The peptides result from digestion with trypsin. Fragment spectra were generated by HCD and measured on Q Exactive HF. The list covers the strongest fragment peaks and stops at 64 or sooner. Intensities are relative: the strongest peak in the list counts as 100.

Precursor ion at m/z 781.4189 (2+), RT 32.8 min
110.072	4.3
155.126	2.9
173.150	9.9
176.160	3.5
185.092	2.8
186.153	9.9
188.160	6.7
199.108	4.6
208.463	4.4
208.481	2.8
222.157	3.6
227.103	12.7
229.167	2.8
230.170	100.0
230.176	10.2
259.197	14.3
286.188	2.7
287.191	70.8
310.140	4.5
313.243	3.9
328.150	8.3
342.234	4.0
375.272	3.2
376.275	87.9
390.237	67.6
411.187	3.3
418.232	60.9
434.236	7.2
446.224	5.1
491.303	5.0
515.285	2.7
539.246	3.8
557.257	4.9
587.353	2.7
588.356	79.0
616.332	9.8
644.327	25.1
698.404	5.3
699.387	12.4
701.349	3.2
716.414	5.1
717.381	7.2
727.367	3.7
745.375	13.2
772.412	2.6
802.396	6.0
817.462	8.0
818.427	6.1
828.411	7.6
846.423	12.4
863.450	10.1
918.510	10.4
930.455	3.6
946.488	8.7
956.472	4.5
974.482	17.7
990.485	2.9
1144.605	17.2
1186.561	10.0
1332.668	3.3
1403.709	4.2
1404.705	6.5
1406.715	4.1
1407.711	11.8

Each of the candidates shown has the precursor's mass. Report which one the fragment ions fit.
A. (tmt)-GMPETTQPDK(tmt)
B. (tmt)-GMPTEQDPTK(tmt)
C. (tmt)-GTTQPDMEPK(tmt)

A

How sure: secure
Fragment matches:
* 376.275 = y1 +K(tmt)
* 491.303 = y2 +D
* 588.356 = y3 +P
* 716.414 = y4 +Q
* 817.462 = y5 +T
* 918.510 = y6 +T
* 1144.605 = y8 +PE
* 287.191 = b1 +(tmt)-G
* 418.232 = b2 +M
* 515.285 = b3 +P
* 644.327 = b4 +E
* 745.375 = b5 +T
* 846.423 = b6 +T
* 974.482 = b7 +Q
* 1186.561 = b9 +PD
* 698.404 = y4-H2O
* 699.387 = y4-NH3
* 727.367 = b5-H2O
* 828.411 = b6-H2O
* 956.472 = b7-H2O
* 259.197 = a1
* 390.237 = a2
* 616.332 = a4
* 717.381 = a5
* 818.427 = a6
* 946.488 = a7
* 772.412 = parent-H2O++
* 199.108 = PE-CO internal
* 227.103 = PE internal
* 310.140 = PET-H2O internal
* 328.150 = PET internal
* 557.257 = PETTQ internal
* 230.170 = intact tag